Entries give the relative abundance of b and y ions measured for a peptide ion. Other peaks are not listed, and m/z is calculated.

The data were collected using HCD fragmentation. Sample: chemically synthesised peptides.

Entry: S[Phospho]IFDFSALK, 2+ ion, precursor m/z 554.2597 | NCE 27
x:147.1128 int:8 assignment:y1
x:260.1969 int:4 assignment:y2
x:281.0897 int:7 assignment:b2
x:331.2340 int:4 assignment:y3
x:414.2185 int:15 assignment:y7(2+)
x:418.2660 int:7 assignment:y4
x:565.3344 int:17 assignment:y5
x:680.3614 int:35 assignment:y6
x:827.4298 int:100 assignment:y7
x:940.5139 int:6 assignment:y8

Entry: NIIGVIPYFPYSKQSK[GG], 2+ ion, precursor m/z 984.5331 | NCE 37
x:228.1343 int:86 assignment:b2
x:261.1557 int:2 assignment:y1
x:341.2183 int:27 assignment:b3
x:398.2398 int:63 assignment:b4
x:476.2463 int:4 assignment:y3
x:497.3082 int:25 assignment:b5
x:604.3413 int:21 assignment:y4
x:610.3923 int:2 assignment:b6
x:679.8406 int:2 assignment:y10(2+)
x:691.3734 int:34 assignment:y5
x:854.4366 int:7 assignment:y6
x:951.4894 int:100 assignment:y7
x:1098.5579 int:31 assignment:y8
x:1261.6212 int:8 assignment:y9
x:1358.6740 int:55 assignment:y10
x:1471.7579 int:8 assignment:y11
x:1627.8479 int:2 assignment:y13

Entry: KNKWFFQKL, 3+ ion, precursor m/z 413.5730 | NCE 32
x:132.1019 int:59 assignment:y1
x:243.1452 int:49 assignment:b2
x:260.1969 int:100 assignment:y2
x:268.1656 int:11 assignment:y4(2+)
x:388.2554 int:19 assignment:y3
x:426.2318 int:14 assignment:b6(2+)
x:434.7394 int:11 assignment:y6(2+)
x:490.2610 int:5 assignment:b7(2+)
x:535.3239 int:38 assignment:y4
x:557.3195 int:11 assignment:b4
x:682.3923 int:24 assignment:y5
x:704.3879 int:11 assignment:b5
x:868.4716 int:24 assignment:y6
x:979.5148 int:8 assignment:b7

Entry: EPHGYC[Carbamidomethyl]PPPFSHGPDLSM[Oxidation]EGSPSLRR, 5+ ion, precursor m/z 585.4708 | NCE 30
x:175.1190 int:7 assignment:y1
x:227.1026 int:5 assignment:b2
x:314.6981 int:5 assignment:y5(2+)
x:364.1616 int:2 assignment:b3
x:372.6421 int:11 assignment:b6(2+)
x:386.7249 int:16 assignment:y7(2+)
x:421.1685 int:25 assignment:b7(2+)
x:451.2462 int:8 assignment:y8(2+)
x:469.6949 int:3 assignment:b8(2+)
x:487.5769 int:2 assignment:y13(3+)
x:506.5841 int:2 assignment:y14(3+)
x:524.7639 int:7 assignment:y9(2+)
x:552.2704 int:13 assignment:y15(3+)
x:568.2798 int:10 assignment:y10(2+)
x:581.2811 int:16 assignment:y16(3+)
x:624.8219 int:15 assignment:y11(2+)
x:628.3889 int:2 assignment:y5
x:630.3038 int:14 assignment:y17(3+)
x:662.6548 int:100 assignment:y18(3+)
x:682.3354 int:3 assignment:y12(2+)
x:695.0057 int:90 assignment:y19(3+)
x:730.8618 int:14 assignment:y13(2+)
x:744.2770 int:32 assignment:b6
x:759.3725 int:29 assignment:y14(2+)
x:827.9019 int:7 assignment:y15(2+)
x:871.4180 int:13 assignment:y16(2+)
x:894.8936 int:5 assignment:b16(2+)
x:944.9521 int:3 assignment:y17(2+)
x:993.4785 int:9 assignment:y18(2+)

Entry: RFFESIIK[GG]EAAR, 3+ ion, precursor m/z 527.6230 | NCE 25
x:175.1190 int:10 assignment:y1
x:246.1561 int:13 assignment:y2
x:317.1932 int:19 assignment:y3
x:334.1635 int:5 assignment:b5(2+)
x:344.6905 int:34 assignment:y5(2+)
x:390.7056 int:3 assignment:b6(2+)
x:401.2325 int:77 assignment:y6(2+)
x:446.2358 int:66 assignment:y4
x:451.2452 int:4 assignment:b3
x:457.7745 int:9 assignment:y7(2+)
x:568.3166 int:13 assignment:b8(2+)
x:580.2878 int:12 assignment:b4
x:632.8379 int:3 assignment:b9(2+)
x:639.3461 int:4 assignment:y10(2+)
x:667.3198 int:53 assignment:b5
x:688.3737 int:91 assignment:y5
x:703.8750 int:5 assignment:b11(2+)
x:780.4039 int:100 assignment:b6
x:801.4577 int:51 assignment:y6
x:893.4880 int:51 assignment:b7

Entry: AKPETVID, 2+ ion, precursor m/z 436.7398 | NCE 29
x:134.0448 int:68 assignment:y1
x:200.1394 int:19 assignment:b2
x:247.1288 int:46 assignment:y2
x:264.1448 int:2 assignment:b5(2+)
x:426.2347 int:3 assignment:b4
x:527.2824 int:22 assignment:b5
x:626.3508 int:100 assignment:b6
x:673.3403 int:9 assignment:y6
x:739.4349 int:12 assignment:b7